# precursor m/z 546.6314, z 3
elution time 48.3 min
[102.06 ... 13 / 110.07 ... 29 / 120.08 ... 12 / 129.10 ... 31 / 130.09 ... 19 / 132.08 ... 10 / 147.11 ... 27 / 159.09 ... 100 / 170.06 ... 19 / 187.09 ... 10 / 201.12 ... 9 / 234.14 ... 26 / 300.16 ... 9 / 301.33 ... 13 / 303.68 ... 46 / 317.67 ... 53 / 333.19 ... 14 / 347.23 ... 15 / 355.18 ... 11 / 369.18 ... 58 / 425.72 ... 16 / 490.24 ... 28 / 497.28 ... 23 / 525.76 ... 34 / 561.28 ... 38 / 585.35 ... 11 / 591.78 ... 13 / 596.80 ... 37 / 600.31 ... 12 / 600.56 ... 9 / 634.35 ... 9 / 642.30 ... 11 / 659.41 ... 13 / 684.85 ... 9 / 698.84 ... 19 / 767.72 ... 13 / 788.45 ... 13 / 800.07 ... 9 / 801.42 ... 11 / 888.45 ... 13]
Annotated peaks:
m/z 102.06: immonium E
m/z 110.07: immonium H
m/z 129.10: y1-H2O
m/z 130.09: y1-NH3
m/z 147.11: y1
m/z 201.12: int(LS)
m/z 234.14: y2
m/z 317.67: b6(2+)
m/z 347.23: y3
m/z 369.18: b7(2+)
m/z 425.72: b8(2+)
m/z 490.24: b9(2+)
m/z 497.28: b5
m/z 525.76: b10(2+)
m/z 561.28: b11(2+)
m/z 596.80: b12(2+)
m/z 634.35: b6
m/z 659.41: y7
m/z 788.45: y8
Ranked matches: {"SRPVGHCLEAAAVLSK": 0.99}
Chemical formula: C70H120N22O21S
Calculated monoisotopic mass: 1636.8719 Da
Precursor error: +0.3 ppm
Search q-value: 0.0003
Protein: Pyruvate dehydrogenase E1 component subunit beta, mitochondrial (Pdhb, Q9D051)
Position in protein: 243-258
Taxon: Mus musculus
Order taken from the database: S1-G5

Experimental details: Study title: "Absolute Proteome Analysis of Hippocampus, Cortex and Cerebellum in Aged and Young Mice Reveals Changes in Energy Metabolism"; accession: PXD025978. The sample is from Mus musculus. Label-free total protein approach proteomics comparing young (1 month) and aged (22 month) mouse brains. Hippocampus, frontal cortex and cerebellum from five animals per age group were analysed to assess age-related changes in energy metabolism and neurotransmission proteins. Sample conditions: strain: C57BL/10J; extract: SDS lysate, MED FASP LysC and trypsin digest. Protease for the digest: trypsin. The spectra come from Q Exactive HF, and fragmentation was by HCD.